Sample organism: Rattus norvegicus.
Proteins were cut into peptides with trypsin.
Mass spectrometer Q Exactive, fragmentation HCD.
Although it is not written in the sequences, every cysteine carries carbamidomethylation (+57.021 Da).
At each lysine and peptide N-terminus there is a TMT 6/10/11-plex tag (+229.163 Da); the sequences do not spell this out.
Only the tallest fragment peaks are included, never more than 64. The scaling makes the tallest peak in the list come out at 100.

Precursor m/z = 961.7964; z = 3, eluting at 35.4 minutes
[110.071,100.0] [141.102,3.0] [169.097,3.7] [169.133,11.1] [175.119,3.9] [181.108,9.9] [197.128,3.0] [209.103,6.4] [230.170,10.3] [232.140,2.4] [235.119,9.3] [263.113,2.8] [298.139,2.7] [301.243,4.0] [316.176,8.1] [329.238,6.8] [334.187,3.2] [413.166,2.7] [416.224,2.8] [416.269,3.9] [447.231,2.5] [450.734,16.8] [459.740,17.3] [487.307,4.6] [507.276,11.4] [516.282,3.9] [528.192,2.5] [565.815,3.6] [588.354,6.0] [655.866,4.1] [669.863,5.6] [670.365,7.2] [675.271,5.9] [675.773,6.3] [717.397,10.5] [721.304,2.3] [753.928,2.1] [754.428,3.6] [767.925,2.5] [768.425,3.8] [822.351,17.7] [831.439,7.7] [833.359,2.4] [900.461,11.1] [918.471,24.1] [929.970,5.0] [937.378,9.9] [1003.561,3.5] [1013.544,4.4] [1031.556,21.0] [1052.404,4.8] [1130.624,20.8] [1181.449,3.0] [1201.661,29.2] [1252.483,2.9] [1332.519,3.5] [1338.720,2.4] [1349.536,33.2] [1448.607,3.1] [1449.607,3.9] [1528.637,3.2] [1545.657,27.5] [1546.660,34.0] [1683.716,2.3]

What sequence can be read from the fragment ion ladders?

A precursor at m/z 961.7964 with charge 3+ means a neutral mass of 2882.367 Da.

Here is the y series, read from the C-terminus and starting from water plus a proton (19.018):
y1 175.119: +156.101 = R
y2 232.140: +57.021 = G
y4 447.231: +215.091 = a gap that fits N + T, or Q + S (order open)
y6 721.304: +274.073 = a gap that fits C(+57.02) + N (order open)
y7 822.351: +101.047 = T
y8 937.378: +115.027 = D
y9 1052.404: +115.026 = D
y10 1181.449: +129.045 = E
y11 1252.483: +71.034 = A
y12 1349.536: +97.053 = P
y13 1448.607: +99.071 = V
y14 1545.657: +97.050 = P
MH+ exceeds the last y ion by 1337.72, corresponding to a gap, not read here

With a proton (1.007) as the starting point, the b ladder from the N-terminus reads:
b1 329.238: +328.231 = V with the terminal +229.16
b2 416.269: +87.031 = S
b3 487.307: +71.038 = A
b4 588.354: +101.047 = T
b5 717.397: +129.043 = E
b6 831.439: +114.042 = N
b7 918.471: +87.032 = S
b8 1031.556: +113.085 = L/I
b9 1130.624: +99.068 = V
b10 1201.661: +71.037 = A
b11 1338.720: +137.059 = H

Combined: VSATENSLVAHPVPAEDDT<gap 274.073><gap 215.091>GR. These steps give only the mass of each gap. Each L may be isoleucine.

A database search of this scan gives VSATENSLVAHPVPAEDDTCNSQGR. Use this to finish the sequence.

Gap 274.073 -> C(cam)N (274.074)
Gap 215.091 -> SQ (215.091)
Calculated mass 2882.367 Da; observed 2882.367 Da.

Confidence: near certain
Labelled peaks: 175.119 is y(1)+ +R; 232.140 is y(2)+ +G; 447.231 is y(4)+ +SQ; 721.304 is y(6)+ +CN; 822.351 is y(7)+ +T; 937.378 is y(8)+ +D; 1052.404 is y(9)+ +D; 1181.449 is y(10)+ +E; 1252.483 is y(11)+ +A; 1349.536 is y(12)+ +P; 675.271 is y(12)++; 1448.607 is y(13)+ +V; 1545.657 is y(14)+ +P; 329.238 is b(1)+ +V; 416.269 is b(2)+ +S; 487.307 is b(3)+ +A; 588.354 is b(4)+ +T; 717.397 is b(5)+ +E; 831.439 is b(6)+ +N; 918.471 is b(7)+ +S; 1031.556 is b(8)+ +L; 1130.624 is b(9)+ +V; 1201.661 is b(10)+ +A; 1338.720 is b(11)+ +H; 669.863 is b(11)++; 767.925 is b(13)++ +PV; 1332.519 is y(12)-NH3+; 1528.637 is y(14)-NH3+; 900.461 is b(7)-H2O+; 1013.544 is b(8)-H2O+; 301.243 is a(1)+; 1003.561 is a(8)+; 141.102 is internal-PA-CO; 169.097 is internal-PA; 169.133 is internal-PV-CO; 181.108 is internal-AH-CO; 197.128 is internal-PV; 209.103 is internal-AH; 235.119 is internal-HP; 298.139 is internal-PAE; 334.187 is internal-HPV; 413.166 is internal-PAED; 528.192 is internal-PAEDD; 110.071 is Imm-H; 230.170 is intact tag; 670.365 is b(11)++ M+1; 675.773 is y(12)++ M+1; 768.425 is b(13)++ M+1; 1449.607 is y(13)+ M+1; 1546.660 is y(14)+ M+1